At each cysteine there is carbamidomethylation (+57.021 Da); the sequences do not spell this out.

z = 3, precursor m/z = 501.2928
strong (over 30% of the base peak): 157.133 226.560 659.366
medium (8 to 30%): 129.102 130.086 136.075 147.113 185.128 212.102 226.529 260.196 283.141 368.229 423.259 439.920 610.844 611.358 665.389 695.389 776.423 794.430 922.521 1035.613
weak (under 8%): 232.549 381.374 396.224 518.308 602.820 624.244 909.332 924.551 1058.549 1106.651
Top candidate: LAPNALKELEYLK, probability 99%
Modifications: none | Formula: C70H116N16O20 | Error: +0.9 ppm | Matched intensity: 69% | Cleavages seen: 10 of 12 | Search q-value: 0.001 | Order not fixed by the main ion series: L1-A2, L9-E10
Annotated peaks:
129.102	y1-H2O
130.086	y1-NH3
136.075	imm(Y)
147.113	y1
157.133	a2
185.128	b2
212.102	int. PN
260.196	y2
283.141	int. APN
368.229	a4
396.224	b4
423.259	y3
439.920	y11 3+
518.308	y8 2+
610.844	y10 2+
659.366	y11 2+
665.389	y5
776.423	y6-H2O
794.430	y6
922.521	y7
1035.613	y8
1106.651	y9

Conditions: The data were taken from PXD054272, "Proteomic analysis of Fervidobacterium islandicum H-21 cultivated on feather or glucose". The sample was sourced from Fervidobacterium islandicum. Sample details: strain: H-21; genome: CP126499. Protein cleavage by trypsin. Data were collected on Orbitrap Exploris 480.